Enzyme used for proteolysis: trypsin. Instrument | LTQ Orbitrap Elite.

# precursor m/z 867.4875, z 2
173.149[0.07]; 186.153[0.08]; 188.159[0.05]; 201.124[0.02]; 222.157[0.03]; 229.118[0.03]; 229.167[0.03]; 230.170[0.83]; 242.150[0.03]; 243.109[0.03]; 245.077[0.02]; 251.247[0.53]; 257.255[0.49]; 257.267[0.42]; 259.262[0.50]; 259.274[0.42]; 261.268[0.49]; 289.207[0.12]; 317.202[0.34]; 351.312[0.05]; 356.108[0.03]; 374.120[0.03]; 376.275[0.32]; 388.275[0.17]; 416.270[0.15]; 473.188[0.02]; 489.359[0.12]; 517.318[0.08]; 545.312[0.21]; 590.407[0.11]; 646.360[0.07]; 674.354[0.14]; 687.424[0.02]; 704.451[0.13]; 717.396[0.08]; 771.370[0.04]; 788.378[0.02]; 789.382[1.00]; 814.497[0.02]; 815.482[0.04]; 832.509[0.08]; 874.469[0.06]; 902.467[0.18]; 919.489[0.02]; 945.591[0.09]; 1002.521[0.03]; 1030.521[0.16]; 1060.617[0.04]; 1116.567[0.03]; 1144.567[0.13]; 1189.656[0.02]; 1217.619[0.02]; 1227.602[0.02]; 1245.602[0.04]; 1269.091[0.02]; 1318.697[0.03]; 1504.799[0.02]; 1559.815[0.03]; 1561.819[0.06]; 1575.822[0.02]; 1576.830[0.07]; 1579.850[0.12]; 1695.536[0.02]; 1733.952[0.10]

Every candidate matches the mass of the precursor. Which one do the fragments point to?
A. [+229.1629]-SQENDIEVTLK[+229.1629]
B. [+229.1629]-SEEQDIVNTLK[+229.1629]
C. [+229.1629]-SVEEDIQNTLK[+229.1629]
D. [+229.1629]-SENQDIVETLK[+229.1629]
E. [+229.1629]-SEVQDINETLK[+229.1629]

The answer is C. Matched b and y fragment ions: 6 for A, 8 for B, 17 for C, 6 for D and 8 for E.

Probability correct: 99%
Peaks accounted for: 201.124 [VE-CO internal]; 229.118 [VE internal]; 230.170 [intact tag]; 242.150 [IQ internal]; 243.109 [QN internal]; 245.077 [ED internal]; 289.207 [a1]; 317.202 [b1]; 356.108 [EED-H2O internal]; 374.120 [EED internal]; 376.275 [y1]; 388.275 [a2]; 416.270 [b2]; 473.188 [VEED internal]; 489.359 [y2]; 517.318 [a3]; 545.312 [b3]; 590.407 [y3]; 646.360 [a4]; 674.354 [b4]; 687.424 [y4-NH3]; 704.451 [y4]; 771.370 [b5-H2O]; 789.382 [b5]; 814.497 [y5-H2O]; 815.482 [y5-NH3]; 832.509 [y5]; 874.469 [a6]; 902.467 [b6]; 945.591 [y6]; 1030.521 [b7]; 1060.617 [y7]; 1116.567 [a8]; 1144.567 [b8]; 1189.656 [y8]; 1227.602 [b9-H2O]; 1318.697 [y9]